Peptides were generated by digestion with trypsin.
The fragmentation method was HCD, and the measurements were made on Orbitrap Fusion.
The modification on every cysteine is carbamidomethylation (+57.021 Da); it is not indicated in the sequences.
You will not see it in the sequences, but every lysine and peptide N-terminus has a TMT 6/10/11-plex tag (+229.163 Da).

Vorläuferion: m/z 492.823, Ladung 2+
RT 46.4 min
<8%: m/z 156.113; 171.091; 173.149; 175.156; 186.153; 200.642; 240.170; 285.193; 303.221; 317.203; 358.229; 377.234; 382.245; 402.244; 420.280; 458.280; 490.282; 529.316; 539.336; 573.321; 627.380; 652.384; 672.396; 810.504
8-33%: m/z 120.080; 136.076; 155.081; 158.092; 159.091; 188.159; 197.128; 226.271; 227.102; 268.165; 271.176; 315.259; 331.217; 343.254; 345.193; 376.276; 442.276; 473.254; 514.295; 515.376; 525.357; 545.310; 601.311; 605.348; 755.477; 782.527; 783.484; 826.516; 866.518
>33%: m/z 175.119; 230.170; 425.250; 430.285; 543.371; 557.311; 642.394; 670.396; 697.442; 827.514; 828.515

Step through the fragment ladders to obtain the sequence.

The precursor at m/z 492.823, charge 2+, has a neutral mass of 983.631 Da.

y series (read from the C-terminus; start 19.018, water plus a proton):
y1 175.119: +156.101 = R
y 442.276: +267.157 = a gap, not read here
y 642.394: +200.118 = maybe L/I + S, or T + V; order not shown
MH+ exceeds the last y ion by 342.24, corresponding to L/I with the terminal +229.16

b series (read from the N-terminus; start 1.007, a proton):
b1 343.254: +342.247 = L/I with the terminal +229.16
b2 430.285: +87.031 = S
b3 543.371: +113.086 = L/I
b5 697.442: +154.071 = maybe G + P; order not shown
Between the last b ion and the whole peptide (MH+ - H2O): 269.19 = maybe L/I + R; order not shown

Joining the ladders at b 697.442 and y 175.119: 113.08 = L/I

Combined: LSL<154.071>LR. These steps give only the mass of each gap. Each L may be isoleucine.

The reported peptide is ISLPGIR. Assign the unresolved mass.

PG weighs 154.074, for the gap of 154.071.
Total: 983.633 Da calculated, 983.631 Da from the precursor.

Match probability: 85%
Interpreted peaks: 175.119 is y1, 442.276 is y4, 642.394 is y6, 343.254 is b1, 430.285 is b2, 543.371 is b3, 697.442 is b5, 158.092 is y1-NH3, 271.176 is y2-NH3, 425.250 is y4-NH3, 525.357 is b3-H2O, 315.259 is a1, 515.376 is a3, 268.165 is internal LPG, 230.170 is cleaved tag